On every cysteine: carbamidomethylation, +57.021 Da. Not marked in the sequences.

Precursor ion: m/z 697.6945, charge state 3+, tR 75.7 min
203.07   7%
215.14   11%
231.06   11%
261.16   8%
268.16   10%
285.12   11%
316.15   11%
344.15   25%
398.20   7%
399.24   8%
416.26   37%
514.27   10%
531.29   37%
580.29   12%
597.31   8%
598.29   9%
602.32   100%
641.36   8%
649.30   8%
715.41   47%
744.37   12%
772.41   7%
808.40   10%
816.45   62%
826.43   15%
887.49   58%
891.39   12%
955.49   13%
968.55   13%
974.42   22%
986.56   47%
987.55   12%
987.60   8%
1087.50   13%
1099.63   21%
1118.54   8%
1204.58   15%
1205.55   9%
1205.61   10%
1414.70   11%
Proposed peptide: DDLFNTNATIVATLADAVAR
Confidence: 0.99
Alternative assignments: none close
Mods: none
Chemical formula: C90H147N25O32
Theoretical neutral mass: 2090.0644 Da
Precursor mass error: -1.3 ppm
Backbone bonds with an ion: 11 of 19
Precursor neutral mass: 2090.062 Da
Stretches of unproven order: F4-A8, A17-R20
Assigned peaks:
m/z 416.26: y4
m/z 531.29: y5 +D
m/z 602.32: y6 +A
m/z 715.41: y7 +L
m/z 816.45: y8 +T
m/z 887.49: y9 +A
m/z 986.56: y10 +V
m/z 1099.63: y11 +I
m/z 231.06: b2 +DD
m/z 344.15: b3 +L
m/z 891.39: b8
m/z 1204.58: b11 +TIV
m/z 399.24: y4-NH3
m/z 514.27: y5-NH3
m/z 968.55: y10-H2O
m/z 974.42: b9-H2O
m/z 1087.50: b10-H2O
m/z 203.07: a2
m/z 316.15: a3
m/z 215.14: int. TI
m/z 261.16: int. LF

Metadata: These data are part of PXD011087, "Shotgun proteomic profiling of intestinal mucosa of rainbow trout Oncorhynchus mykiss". The origin of the sample is Oncorhynchus mykiss. Conditions of this sample: material: posterior intestinal mucosa; treatment: Yersinia ruckeri biotype 2 (A7959-11) bath exposure; time: 3 days post exposure; extract: FASP tryptic digest. Proteins were cut into peptides with trypsin. Mass spectrometer used: TripleTOF 5600.